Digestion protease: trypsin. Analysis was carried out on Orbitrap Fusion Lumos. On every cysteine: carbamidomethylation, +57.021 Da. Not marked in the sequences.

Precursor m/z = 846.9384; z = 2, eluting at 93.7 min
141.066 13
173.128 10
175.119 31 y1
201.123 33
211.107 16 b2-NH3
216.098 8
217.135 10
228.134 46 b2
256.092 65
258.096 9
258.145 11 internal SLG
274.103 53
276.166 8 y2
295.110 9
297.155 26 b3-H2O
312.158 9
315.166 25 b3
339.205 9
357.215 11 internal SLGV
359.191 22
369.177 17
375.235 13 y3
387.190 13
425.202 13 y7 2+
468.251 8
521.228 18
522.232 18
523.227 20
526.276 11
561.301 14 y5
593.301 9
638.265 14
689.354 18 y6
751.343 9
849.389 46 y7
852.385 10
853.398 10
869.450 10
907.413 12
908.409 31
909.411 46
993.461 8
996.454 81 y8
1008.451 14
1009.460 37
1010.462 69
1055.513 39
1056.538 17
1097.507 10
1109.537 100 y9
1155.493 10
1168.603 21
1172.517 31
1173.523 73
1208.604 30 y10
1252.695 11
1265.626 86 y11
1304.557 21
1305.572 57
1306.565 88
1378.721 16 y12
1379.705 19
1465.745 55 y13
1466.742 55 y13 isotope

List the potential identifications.
VQSLGVLFCQGEVTR (0.99)

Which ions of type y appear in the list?
y1, y2, y3, y5, y6, y7, y8, y9, y10, y11, y12 and y13.

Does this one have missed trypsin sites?
None were missed.

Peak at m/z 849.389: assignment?
At m/z 849.389: y7, corresponding to the last 7 residues (CQGEVTR), charge 1+.

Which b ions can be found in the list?
b2 and b3.